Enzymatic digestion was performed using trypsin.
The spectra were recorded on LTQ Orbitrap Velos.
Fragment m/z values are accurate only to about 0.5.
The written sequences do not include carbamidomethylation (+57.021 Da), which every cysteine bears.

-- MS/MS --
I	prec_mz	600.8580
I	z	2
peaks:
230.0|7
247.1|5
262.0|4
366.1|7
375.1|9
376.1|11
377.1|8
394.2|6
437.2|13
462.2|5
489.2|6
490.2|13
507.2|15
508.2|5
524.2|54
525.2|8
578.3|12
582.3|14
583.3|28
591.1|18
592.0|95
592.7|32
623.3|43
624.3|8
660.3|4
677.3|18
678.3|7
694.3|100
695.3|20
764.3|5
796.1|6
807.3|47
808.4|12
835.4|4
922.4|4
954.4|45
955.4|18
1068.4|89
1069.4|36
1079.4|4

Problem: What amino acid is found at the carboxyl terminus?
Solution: Arginine, R.

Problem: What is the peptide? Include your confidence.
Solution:
- K[Label:2H(4)]NFIAVSAANR[Label:13C(6)] - confident, 99%

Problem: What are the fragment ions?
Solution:
230.0: b(2)-NH3
247.1: b(2)
376.1: b(3)-H2O
394.2: b(3)
437.2: y(4)
489.2: b(4)-H2O
490.2: b(4)-NH3
507.2: b(4)
508.2: b(4)+i
524.2: y(5)
525.2: y(5)+i
578.3: b(5)
592.0: p-H2O^2
592.7: p-NH3^2
623.3: y(6)
624.3: y(6)+i
660.3: b(6)-NH3
677.3: b(6)
678.3: b(6)+i
694.3: y(7)
695.3: y(7)+i
764.3: b(7)
807.3: y(8)
808.4: y(8)+i
835.4: b(8)
954.4: y(9)
955.4: y(9)+i
1068.4: y(10)
1069.4: y(10)+i

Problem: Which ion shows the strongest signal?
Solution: m/z 694.3 corresponds to y(7), i.e. the last 7 residues (AVSAANR), charge 1+.